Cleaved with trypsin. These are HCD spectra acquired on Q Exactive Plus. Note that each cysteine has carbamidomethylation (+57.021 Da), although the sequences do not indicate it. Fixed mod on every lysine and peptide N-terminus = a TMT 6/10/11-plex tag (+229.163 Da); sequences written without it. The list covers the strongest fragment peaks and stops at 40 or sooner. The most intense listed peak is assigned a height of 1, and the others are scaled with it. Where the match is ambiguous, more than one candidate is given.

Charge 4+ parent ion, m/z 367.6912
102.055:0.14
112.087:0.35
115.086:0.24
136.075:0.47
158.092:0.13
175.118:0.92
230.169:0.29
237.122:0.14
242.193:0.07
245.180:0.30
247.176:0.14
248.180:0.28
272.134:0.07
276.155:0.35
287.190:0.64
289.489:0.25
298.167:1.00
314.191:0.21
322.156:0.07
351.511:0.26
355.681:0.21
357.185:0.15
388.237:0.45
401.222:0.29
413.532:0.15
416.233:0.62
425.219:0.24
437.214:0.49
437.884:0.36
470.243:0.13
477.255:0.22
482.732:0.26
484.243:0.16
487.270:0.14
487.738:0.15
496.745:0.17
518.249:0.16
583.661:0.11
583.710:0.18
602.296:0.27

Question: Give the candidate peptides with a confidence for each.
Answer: GEADRDTYRR
Estimated probability: 99%
Runners-up: -

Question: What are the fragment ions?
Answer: immonium E (102.055), immonium R-NH3 (112.087), immonium Y (136.075), y1-NH3 (158.092), y1 (175.118), whole tag (230.169), DR internal (272.134), b1 (287.190), y6+++ (289.489), y4++ (298.167), y2-NH3 (314.191), y8+++ (351.511), y5++ (355.681), a2 (388.237), b2 (416.233), y6-NH3++ (425.219), b6++ (437.214), y3-NH3 (477.255), y7-NH3++ (482.732), b3 (487.270), b7++ (487.738), y8-NH3++ (518.249), b4 (602.296)

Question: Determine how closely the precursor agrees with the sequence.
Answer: Theoretical m/z 367.6930; mass error -4.9 ppm.

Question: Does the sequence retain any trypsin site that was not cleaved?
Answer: No cut occurred after R5 and R9, so the count is 2.

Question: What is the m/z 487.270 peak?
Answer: That peak, m/z 487.270, is b3: the first 3 residues (GEA), charge 1+.

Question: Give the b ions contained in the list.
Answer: b1, b2, b3, b4, b6 and b7.